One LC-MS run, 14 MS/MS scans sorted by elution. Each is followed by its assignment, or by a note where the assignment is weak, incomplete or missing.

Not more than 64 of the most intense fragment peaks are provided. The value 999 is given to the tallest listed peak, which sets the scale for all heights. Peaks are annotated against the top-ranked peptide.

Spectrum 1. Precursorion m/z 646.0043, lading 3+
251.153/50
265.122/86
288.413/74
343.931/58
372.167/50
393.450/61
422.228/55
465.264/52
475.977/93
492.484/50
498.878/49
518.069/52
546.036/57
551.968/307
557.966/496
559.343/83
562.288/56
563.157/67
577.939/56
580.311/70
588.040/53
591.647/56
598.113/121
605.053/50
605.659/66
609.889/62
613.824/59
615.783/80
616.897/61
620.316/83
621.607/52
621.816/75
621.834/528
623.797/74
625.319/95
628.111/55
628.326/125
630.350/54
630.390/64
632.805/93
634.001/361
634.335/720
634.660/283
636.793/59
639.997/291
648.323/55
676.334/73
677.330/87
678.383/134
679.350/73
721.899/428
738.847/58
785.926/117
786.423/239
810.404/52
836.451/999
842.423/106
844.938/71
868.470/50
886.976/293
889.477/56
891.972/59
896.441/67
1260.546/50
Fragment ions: 265.122 b2 | 557.966 y15^3 | 621.834 y11^2 | 623.797 b11-18^2 | 632.805 b11^2 | 639.997 prec-18^3 | 676.334 b6-18 | 678.383 y12^2 | 721.899 y13^2 | 785.926 y14^2 | 810.404 b14^2 | 836.451 y15^2 | 886.976 y16^2
First choice: YTTQSIPDKTELNQVAK 99%
Chemical formula: C84H138N22O30 | Cleavages seen: 8 of 16 | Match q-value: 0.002 | Taxon: Bos taurus | Order not shown by the fragments: P7-E11, L12-Q14, V15-K17

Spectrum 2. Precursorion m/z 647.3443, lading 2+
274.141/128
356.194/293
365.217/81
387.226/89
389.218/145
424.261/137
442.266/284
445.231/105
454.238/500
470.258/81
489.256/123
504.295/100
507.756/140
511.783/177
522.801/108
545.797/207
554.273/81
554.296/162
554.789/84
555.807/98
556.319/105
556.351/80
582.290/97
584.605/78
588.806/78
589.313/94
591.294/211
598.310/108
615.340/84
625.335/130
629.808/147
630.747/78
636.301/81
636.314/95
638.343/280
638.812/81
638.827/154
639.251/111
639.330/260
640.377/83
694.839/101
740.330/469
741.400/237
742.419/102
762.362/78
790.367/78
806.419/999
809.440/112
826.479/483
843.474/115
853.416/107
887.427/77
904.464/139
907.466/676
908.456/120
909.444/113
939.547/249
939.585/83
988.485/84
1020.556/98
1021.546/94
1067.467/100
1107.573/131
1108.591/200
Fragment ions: 274.141 b3 | 387.226 b4 | 445.231 y8-18^2 | 454.238 y8^2 | 470.258 b5-18 | 554.296 y10^2 | 588.806 y11-18^2 | 589.313 y11-18^2 13C | 636.314 y5 | 638.343 prec-18^2 | 638.827 prec-17^2 | 640.377 b7-18 | 742.419 y7-64 | 806.419 y7 | 843.474 y8-64 | 907.466 y8 | 988.485 b10-18 | 1020.556 y9 | 1107.573 y10
First choice: VSSLTGLM(+15.99)SNIR 70%

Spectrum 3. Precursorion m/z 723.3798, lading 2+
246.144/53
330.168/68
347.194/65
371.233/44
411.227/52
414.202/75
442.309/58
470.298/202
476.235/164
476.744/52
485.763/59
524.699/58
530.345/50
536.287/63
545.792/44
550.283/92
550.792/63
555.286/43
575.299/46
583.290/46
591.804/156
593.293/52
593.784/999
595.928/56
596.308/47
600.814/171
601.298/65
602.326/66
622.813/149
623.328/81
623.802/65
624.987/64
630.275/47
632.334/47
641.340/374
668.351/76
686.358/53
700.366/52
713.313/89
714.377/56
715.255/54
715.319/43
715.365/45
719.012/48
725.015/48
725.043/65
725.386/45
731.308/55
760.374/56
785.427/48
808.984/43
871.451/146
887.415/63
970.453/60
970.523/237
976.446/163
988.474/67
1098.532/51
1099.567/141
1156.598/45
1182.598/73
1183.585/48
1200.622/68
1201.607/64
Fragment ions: 246.144 y2 | 330.168 y3-17 | 347.194 y3 | 470.298 b5 | 476.235 y4 | 575.299 y5 | 668.351 b7-18 | 686.358 b7 | 714.377 prec-18^2 | 725.386 b8-18 | 760.374 y7 | 871.451 b9 | 970.523 b10 | 976.446 y9 | 1099.567 b11 | 1182.598 b12-18 | 1183.585 b12-17 | 1200.622 b12
First choice: IVSGISEGQVETVQ 90%
Chemical formula: C61H104N16O24 | Cleavages seen: 6 of 13 | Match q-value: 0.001 | Order not shown by the fragments: I1-I5, S6-E7, G8-Q9, V13-Q14

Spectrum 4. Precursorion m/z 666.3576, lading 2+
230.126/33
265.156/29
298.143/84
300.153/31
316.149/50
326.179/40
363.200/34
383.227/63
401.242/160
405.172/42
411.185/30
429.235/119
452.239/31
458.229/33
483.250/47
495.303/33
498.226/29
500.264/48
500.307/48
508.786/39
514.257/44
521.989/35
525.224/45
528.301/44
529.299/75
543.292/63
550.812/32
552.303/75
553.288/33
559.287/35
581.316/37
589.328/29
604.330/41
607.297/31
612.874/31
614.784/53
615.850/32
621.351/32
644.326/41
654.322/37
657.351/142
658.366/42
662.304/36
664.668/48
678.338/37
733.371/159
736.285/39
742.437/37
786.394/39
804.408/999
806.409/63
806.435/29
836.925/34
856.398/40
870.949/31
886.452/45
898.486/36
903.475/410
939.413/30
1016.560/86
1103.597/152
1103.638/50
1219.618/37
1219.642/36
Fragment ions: 298.143 b3-18 | 300.153 VAE internal | 316.149 b3 | 429.235 b4 | 452.239 y8^2 | 500.307 a5 | 508.786 y9^2 | 528.301 b5 | 543.292 y10-18^2 | 552.303 y10^2 | 604.330 y5 | 657.351 prec-18^2 | 733.371 y6 | 786.394 y7-18 | 804.408 y7 | 886.452 y8-17 | 903.475 y8 | 1016.560 y9 | 1103.597 y10
First choice: LDSLVAEQ(+0.98)LQSK 55%; else LDSLVAEQLQ(+0.98)SK 45%
The peaks do not settle the modification site.
Taxon: Bos taurus

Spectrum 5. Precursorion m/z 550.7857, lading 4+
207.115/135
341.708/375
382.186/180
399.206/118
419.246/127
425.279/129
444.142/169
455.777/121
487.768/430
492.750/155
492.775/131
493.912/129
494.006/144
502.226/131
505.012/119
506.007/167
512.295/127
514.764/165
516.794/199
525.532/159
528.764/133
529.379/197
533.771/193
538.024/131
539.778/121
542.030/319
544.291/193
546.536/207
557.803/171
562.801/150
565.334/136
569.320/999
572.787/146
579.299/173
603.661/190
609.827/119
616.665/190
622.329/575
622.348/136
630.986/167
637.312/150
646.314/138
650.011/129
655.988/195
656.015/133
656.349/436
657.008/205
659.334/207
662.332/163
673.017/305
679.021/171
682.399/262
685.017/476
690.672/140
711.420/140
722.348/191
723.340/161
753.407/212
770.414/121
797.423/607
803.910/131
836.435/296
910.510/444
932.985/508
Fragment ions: 207.115 a2 | 341.708 y6^2 | 382.186 y3-17 | 399.206 y3 | 512.295 y4 | 546.536 prec-17^4 | 569.320 y5 | 622.329 y17^3 | 637.312 b12-17^2 | 656.015 y18^3 | 682.399 y6 | 685.017 y19^3 | 797.423 y7 | 910.510 y8 | 932.985 y17^2
First choice: FSTGGSNRPAIW(+15.99)IDLGIHSR 25%; else FSTGGSNRP(+15.99)AIWIDLGIHSR 10%
The peaks do not settle the modification site.

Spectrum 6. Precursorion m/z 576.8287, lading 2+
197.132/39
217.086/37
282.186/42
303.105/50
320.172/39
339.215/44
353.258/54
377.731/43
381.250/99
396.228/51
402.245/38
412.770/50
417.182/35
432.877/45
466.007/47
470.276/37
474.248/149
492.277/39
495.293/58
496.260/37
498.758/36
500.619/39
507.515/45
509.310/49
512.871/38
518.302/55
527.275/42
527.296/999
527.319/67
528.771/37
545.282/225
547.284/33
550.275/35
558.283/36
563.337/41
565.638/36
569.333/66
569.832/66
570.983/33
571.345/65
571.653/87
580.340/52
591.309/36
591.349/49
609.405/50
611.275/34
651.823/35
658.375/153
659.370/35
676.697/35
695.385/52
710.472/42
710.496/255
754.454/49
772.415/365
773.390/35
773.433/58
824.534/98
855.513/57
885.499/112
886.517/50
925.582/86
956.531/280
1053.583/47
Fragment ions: 197.132 b2 | 353.258 a4 | 381.250 b4 | 474.248 y3 | 495.293 b5 | 509.310 PALNL internal | 527.275 y4-18 | 527.296 y9^2 | 545.282 y4 | 591.349 b6-17 | 658.375 y5 | 772.415 y6 | 885.499 y7 | 956.531 y8 | 1053.583 y9
First choice: VPALNLAPW(+15.99)R 55%; else VPALNLAP(+15.99)WR 20%
The peaks do not settle the modification site.

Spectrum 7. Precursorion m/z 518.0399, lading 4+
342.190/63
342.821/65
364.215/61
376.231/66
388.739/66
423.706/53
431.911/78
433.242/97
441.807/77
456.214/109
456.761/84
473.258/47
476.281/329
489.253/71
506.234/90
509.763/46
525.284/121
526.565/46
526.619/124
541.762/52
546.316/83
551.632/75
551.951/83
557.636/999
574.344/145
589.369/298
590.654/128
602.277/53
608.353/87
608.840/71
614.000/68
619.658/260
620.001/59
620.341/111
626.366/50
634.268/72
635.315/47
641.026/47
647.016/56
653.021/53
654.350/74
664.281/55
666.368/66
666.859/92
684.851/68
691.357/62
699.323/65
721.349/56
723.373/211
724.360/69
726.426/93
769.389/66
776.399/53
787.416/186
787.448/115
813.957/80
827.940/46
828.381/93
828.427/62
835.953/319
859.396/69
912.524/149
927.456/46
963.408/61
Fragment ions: 433.242 VFSV internal | 456.761 y8^2 | 476.281 y4 | 525.284 y14^3 | 557.636 y15^3 | 589.369 y5 | 590.654 y16^3 | 608.353 y11^2 | 619.658 y17^3 | 723.373 y13^2 | 726.426 y6 | 787.416 y14^2 | 835.953 y15^2 | 912.524 y8
First choice: IVSVPKDN(+0.98)GVFSVHITSLR 85%
Chemical formula: C93H153N25O28 | Cleavages seen: 10 of 18 | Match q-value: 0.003 | Taxon: Bos taurus | Order not shown by the fragments: I1-V2, D7-N8, G9-F11, S12-V13, T16-R19

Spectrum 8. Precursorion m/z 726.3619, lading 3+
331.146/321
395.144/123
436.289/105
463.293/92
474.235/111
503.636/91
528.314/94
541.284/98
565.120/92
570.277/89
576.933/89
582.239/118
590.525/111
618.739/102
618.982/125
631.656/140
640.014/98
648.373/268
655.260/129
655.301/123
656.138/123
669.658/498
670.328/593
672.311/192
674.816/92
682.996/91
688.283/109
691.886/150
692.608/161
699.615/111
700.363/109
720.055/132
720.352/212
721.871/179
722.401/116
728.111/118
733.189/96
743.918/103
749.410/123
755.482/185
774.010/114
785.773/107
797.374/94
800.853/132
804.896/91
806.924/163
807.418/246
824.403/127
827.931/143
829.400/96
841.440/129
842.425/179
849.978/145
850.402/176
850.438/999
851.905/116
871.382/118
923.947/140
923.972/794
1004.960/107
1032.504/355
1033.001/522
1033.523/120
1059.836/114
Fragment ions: 331.146 b3 | 463.293 y8^2 | 648.373 y11^2 | 669.658 y17^3 | 691.886 y12^2 | 720.352 prec-18^3 | 749.410 y13^2 | 755.482 y6 | 806.924 y14^2 | 807.418 y14^2 13C | 841.440 y15-18^2 | 850.438 y15^2 | 923.972 y16^2 | 1032.504 y18^2 | 1033.001 y18^2 13C
First choice: LGC(+57.02)FSDDSPW(+15.99)AGIIERPLK 55%; else LGC(+57.02)FSDDSP(+15.99)WAGIIERPLK 20%
The peaks do not settle the modification site.

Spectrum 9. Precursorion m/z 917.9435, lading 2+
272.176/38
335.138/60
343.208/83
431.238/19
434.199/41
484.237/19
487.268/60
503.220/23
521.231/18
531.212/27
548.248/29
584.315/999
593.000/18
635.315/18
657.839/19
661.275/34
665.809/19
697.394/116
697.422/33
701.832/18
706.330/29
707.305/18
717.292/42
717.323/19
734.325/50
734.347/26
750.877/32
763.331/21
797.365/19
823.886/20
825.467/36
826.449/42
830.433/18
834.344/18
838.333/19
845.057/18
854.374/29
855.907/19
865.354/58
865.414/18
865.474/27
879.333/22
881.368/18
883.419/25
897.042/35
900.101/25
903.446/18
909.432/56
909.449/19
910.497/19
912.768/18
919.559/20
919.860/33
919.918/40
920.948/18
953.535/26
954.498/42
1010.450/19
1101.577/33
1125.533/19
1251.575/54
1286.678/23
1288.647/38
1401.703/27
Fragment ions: 272.176 y2 | 335.138 b3 | 343.208 y3 | 434.199 b4 | 487.268 y5 | 531.212 b5-17 | 548.248 b5 | 584.315 y6 | 635.315 y11-18^2 | 697.394 y7 | 706.330 a6 | 717.292 b6-17 | 734.325 b6 | 750.877 y13^2 | 823.886 y14-17^2 | 825.467 y8 | 909.432 prec-17^2 | 954.498 y9 | 1010.450 b8 | 1101.577 y10 | 1251.575 b10 | 1401.703 y12
First choice: GNYVNWFQ(+0.98)QIPGSAPR 60%; else GNYVNWFQQ(+0.98)IPGSAPR 40%
The peaks do not settle the modification site.

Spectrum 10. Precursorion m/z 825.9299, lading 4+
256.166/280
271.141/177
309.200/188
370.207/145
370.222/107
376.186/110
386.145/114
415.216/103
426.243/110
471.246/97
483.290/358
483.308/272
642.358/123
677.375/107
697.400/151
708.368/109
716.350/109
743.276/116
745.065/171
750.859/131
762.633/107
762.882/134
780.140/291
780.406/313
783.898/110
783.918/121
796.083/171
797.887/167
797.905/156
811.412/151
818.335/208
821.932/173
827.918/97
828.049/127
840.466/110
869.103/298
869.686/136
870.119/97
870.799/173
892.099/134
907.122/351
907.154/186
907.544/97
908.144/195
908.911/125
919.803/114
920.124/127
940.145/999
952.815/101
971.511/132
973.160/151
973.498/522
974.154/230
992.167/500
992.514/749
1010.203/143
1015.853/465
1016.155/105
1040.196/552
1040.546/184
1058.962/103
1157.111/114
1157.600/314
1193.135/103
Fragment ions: nothing assigned
First choice: no reliable match

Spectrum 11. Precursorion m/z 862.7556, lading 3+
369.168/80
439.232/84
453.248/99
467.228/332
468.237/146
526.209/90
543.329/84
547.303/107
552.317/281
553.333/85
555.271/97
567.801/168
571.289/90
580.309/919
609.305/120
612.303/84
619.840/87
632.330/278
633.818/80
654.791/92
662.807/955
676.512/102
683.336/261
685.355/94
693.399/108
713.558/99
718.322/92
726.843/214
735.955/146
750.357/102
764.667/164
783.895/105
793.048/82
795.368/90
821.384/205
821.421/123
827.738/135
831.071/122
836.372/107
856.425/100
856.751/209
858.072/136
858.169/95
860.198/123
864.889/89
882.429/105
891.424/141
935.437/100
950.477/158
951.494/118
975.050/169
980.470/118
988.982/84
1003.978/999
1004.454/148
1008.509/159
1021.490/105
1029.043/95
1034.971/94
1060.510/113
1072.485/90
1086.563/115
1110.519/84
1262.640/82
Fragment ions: 439.232 a4 | 467.228 b4 | 552.317 a5 | 555.271 PESQI internal | 580.309 b5 | 662.807 y11^2 | 683.336 PESQIQ internal | 718.322 y12-17^2 | 726.843 y12^2 | 856.751 prec-18^3 | 882.429 y15-17^2 | 950.477 y8 | 1003.978 y17^2 | 1004.454 b9-17 | 1021.490 b9 | 1060.510 y18^2 | 1110.519 y9 | 1262.640 b11
First choice: YGFVLPESQIQP(+15.99)TC(+57.02)EETM(+15.99)LAIK 40%

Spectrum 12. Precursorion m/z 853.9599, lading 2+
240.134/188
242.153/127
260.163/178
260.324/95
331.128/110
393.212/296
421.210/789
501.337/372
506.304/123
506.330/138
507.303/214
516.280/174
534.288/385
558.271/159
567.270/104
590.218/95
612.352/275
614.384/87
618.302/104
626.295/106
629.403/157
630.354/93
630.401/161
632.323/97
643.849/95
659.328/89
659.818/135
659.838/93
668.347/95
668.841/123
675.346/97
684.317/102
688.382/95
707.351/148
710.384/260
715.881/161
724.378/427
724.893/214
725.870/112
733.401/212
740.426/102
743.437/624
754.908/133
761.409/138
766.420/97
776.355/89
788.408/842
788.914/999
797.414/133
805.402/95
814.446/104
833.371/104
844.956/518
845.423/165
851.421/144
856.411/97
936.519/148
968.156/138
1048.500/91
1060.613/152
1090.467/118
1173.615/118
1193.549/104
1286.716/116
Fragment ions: 240.134 b3-18 | 260.163 y2 | 393.212 a4 | 421.210 b4 | 501.337 y4 | 516.280 b5-18 | 534.288 b5 | 629.403 y5 | 643.849 y10^2 | 659.328 b11-17^2 | 715.881 b12-17^2 | 724.378 b12^2 | 743.437 y6 | 788.408 b13^2 | 788.914 b13^2 13C | 833.371 b7-18 | 844.956 prec-18^2 | 1173.615 y9 | 1286.716 y10
First choice: VSAYIDW(+15.99)INQKLQL 75%

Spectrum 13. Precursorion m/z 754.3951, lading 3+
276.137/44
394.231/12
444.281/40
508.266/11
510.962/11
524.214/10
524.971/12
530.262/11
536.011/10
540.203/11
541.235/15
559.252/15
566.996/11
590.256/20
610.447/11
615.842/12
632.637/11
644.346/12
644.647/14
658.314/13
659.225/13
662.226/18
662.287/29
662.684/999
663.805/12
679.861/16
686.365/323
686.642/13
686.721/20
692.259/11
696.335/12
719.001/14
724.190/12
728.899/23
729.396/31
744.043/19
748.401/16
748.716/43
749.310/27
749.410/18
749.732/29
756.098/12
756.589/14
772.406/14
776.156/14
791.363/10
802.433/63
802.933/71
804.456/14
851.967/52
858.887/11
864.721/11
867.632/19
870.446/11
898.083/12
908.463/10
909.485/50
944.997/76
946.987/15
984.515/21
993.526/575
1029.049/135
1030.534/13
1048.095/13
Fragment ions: 276.137 b3 | 444.281 y4 | 530.262 PADVF internal | 541.235 b6-18 | 559.252 b6 | 658.314 b7 | 662.684 y17^3 | 686.365 y18^3 | 728.899 y12^2 | 729.396 y12^2 13C | 748.401 prec-18^3 | 748.716 prec-17^3 | 802.433 y13^2 | 802.933 y13^2 13C | 851.967 y14^2 | 909.485 y15^2 | 944.997 y16^2 | 984.515 y17-18^2 | 993.526 y17^2 | 1029.049 y18^2
First choice: GFAPADVFVQW(+15.99)LQRGEPVTK 35%

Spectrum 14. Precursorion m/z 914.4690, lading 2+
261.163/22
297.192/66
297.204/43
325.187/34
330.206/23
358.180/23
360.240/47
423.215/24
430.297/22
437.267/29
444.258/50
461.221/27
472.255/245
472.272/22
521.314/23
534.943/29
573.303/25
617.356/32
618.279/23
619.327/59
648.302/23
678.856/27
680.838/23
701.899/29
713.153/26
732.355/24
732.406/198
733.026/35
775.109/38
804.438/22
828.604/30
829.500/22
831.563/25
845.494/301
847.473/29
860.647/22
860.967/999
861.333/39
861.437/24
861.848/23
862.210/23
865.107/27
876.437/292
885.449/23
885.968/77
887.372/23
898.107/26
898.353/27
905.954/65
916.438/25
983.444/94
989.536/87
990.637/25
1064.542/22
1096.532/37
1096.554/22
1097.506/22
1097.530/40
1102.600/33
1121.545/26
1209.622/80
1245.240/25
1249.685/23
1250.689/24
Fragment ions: nothing assigned
First choice: no confident match

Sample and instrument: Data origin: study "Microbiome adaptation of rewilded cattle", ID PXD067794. The sample analysed here came from Bos taurus. Conditions of this sample: material: feces; setting: rewilded free-ranging herd, forest and coastal foraging; extract: microbial cell protein, in-gel tryptic digest. For digestion, trypsin was used. Instrument | timsTOF Pro.